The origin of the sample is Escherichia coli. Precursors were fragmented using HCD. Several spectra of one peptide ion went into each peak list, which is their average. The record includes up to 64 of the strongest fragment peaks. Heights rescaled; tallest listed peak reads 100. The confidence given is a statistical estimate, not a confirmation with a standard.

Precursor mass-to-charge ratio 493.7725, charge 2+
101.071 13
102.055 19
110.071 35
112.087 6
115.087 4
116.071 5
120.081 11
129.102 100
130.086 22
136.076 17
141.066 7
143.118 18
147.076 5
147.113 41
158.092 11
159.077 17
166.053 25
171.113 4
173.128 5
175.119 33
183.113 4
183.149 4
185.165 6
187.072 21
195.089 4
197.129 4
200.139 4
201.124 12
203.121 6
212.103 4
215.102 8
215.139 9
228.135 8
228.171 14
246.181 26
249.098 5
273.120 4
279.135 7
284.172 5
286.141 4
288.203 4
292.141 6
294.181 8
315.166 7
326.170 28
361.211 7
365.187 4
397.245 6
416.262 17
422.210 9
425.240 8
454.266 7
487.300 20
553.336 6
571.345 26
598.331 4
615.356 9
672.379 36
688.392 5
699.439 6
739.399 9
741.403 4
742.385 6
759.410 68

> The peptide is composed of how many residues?
Length: 11 residues.

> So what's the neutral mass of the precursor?
Neutral mass: 985.530 Da; formula: (m/z − 1.00728) × 2.

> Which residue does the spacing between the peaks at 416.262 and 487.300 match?
A difference of 71.038 is observed; it matches alanine (A), residue mass 71.037.

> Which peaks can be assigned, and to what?
y1+ at 175.119, y2+ at 288.203, y4+ at 416.262, y5+ at 487.300, y6+ at 615.356, y7+ at 672.379, y8+ at 759.410, b3+ at 228.135, b4+ at 315.166, y1-NH3+ at 158.092, y6-NH3+ at 598.331, y8-H2O+ at 741.403, y8-NH3+ at 742.385, a3+ at 200.139, internal SGQ at 273.120, immonium Q at 101.071, immonium R-NH3 at 112.087

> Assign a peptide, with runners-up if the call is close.
GGISGQAGAIR
Assignment confidence: 99%

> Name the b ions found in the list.
b3 and b4.

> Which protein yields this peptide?
Small ribosomal subunit protein uS9 (rpsI, P0A7X3), residues 70 to 80.

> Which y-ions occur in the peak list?
y1, y2, y4, y5, y6, y7 and y8.

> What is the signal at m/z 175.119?
What appears at m/z 175.119 is y1+, namely the last residue (R), charge 1+.